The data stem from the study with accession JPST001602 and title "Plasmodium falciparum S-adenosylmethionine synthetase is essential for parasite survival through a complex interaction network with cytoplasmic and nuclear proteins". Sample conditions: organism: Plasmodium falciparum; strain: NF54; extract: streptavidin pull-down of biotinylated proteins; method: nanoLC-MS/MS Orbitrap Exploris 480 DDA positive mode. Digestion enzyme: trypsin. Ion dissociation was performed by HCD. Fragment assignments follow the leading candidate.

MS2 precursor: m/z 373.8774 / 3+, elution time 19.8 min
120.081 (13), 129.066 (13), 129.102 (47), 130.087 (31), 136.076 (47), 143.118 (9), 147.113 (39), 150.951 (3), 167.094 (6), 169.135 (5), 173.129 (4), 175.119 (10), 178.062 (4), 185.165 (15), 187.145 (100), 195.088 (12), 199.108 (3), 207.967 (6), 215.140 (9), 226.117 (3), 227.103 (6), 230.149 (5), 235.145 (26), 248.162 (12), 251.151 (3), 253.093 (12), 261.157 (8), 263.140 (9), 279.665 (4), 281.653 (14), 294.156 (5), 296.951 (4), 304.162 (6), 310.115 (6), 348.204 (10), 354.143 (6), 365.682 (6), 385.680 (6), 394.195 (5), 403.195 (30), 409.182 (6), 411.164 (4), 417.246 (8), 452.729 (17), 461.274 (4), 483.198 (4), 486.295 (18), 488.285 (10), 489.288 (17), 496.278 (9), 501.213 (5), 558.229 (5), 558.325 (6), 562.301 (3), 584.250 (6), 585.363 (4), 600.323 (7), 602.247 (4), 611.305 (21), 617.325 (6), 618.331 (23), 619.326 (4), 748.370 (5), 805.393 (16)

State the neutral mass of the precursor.
Neutral mass: 1118.610 Da; formula: (m/z − 1.00728) × 3.

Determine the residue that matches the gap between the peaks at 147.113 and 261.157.
Here the gap is 114.044, a match for asparagine (N) with its residue mass of 114.043.

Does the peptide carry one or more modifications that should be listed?
No modification to report.

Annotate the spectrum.
129.102 (y1-H2O), 130.087 (y1-NH3), 147.113 (y1), 261.157 (y2), 279.665 (y5++), 281.653 (b5++), 348.204 (b3), 461.274 (y4), 558.325 (y5), 562.301 (b5)

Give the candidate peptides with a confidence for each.
- PLHVDPSINK, 0.98

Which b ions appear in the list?
b3 and b5.

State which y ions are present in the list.
y1, y2, y4 and y5.

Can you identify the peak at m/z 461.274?
The peak at m/z 461.274 is assigned to y4, which represents the last 4 residues (SINK), charge 1+.